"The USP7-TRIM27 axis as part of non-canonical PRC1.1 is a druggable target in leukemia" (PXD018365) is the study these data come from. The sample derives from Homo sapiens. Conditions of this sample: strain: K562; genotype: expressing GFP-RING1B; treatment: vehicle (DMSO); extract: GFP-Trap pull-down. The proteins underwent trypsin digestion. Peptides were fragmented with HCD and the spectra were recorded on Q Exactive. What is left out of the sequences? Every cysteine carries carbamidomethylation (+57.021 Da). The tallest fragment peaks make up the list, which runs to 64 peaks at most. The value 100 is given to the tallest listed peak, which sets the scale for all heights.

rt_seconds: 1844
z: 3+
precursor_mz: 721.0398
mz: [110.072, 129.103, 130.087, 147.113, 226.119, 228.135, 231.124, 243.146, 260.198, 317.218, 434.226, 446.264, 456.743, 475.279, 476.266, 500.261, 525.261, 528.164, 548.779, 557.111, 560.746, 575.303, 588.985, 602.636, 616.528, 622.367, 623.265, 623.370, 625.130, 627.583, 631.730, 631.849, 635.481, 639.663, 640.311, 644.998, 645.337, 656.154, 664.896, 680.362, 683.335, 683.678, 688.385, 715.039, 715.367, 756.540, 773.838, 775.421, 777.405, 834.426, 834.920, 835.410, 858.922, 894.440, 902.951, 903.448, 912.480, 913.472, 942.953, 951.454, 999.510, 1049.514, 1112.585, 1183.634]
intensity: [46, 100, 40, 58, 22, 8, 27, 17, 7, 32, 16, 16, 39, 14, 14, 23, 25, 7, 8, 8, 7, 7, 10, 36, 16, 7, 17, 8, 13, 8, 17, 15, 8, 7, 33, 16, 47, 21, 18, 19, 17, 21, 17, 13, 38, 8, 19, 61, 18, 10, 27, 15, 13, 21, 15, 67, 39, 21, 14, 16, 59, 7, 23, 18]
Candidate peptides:
- INKHN(+0.98)NQQALSHSIEEGLK	65%
- INKHNN(+0.98)QQALSHSIEEGLK	15%
- IN(+0.98)KHNNQQALSHSIEEGLK	10%
Neutral mass: 2160.098 Da
Fragment annotation (first sequence): 129.103 is y1-18, 903.448 is y16^2, 775.421 is y7, 999.510 is y9, 147.113 is y1, 110.072 is H immonium, 130.087 is y1-17, 456.743 is y8^2, 912.480 is y8, 715.367 is precursor-17^3, 602.636 is y16^3, 317.218 is y3, 834.920 is y15^2, 525.261 is b9^2, 1112.585 is y10, 500.261 is y9^2, 894.440 is y16-18^2, 1183.634 is y11, 777.405 is y14^2, 688.385 is y6, 243.146 is int NK, 951.454 is b17^2, 446.264 is y4, 475.279 is b4-18, 476.266 is b4-17, 942.953 is b17-17^2, 715.039 is precursor-18^3, 228.135 is b2, 1049.514 is b9, 575.303 is y5, 260.198 is y2